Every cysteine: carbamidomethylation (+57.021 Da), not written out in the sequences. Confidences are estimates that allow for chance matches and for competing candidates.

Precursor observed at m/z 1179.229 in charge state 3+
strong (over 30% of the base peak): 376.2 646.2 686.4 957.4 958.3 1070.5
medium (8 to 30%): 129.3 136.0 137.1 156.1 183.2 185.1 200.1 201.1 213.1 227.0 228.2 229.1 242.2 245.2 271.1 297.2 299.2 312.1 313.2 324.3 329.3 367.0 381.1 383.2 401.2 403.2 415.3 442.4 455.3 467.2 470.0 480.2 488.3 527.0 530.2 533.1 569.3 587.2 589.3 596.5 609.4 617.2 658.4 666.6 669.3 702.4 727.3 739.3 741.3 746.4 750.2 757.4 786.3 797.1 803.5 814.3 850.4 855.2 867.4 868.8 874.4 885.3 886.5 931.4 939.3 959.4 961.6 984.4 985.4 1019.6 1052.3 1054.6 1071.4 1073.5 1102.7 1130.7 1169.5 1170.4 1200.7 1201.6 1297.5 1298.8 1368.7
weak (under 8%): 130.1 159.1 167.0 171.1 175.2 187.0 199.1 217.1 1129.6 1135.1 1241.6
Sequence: VGTAEEVAGAVSFLASEDASYIAGAVIPVDGGMGMGH [0.98]
Matched intensity: 37%
Bond coverage: 16 of 36
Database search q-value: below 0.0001
From protein: 3-oxoacyl-[acyl-carrier-protein] reductase MabA (mabA, P71534)
Residues: 219-255
Taxon: Mycolicibacterium smegmatis
Observed mass: 3534.665 Da
Residues the ladder does not order: V1-E6, V11-I22, G24-A25, P28-V29, G32-M33, G34-M35
Explained peaks: 156.1 y1 +H, 213.1 y2 +G, 401.2 y4 +GM, 201.1 y4++, 589.3 y6 +GM, 646.2 y7 +G, 381.1 y8++ +D, 957.4 y10 +PV, 1070.5 y11 +I, 1169.5 y12 +V, 1297.5 y14 +GA, 1368.7 y15 +A, 587.2 b6, 686.4 b7 +V, 757.4 b8 +A, 814.3 b9 +G, 885.3 b10 +A, 383.2 y4-H2O, 939.3 y10-H2O, 569.3 b6-H2O, 658.4 a7, 867.4 b18++ or b10-H2O, 136.0 Y immonium, 958.3 y10 13C, 1170.4 y12 13C

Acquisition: The sample derives from Mycolicibacterium smegmatis. Conditions of this sample: material: whole cells; medium: Middlebrook 7H9; time: mid-exponential phase (OD600 0.8); genotype: wild type. Digestion protease: trypsin. Instrument for these spectra: Orbitrap Fusion. MS2 resolution: low (0.5 m/z tolerance).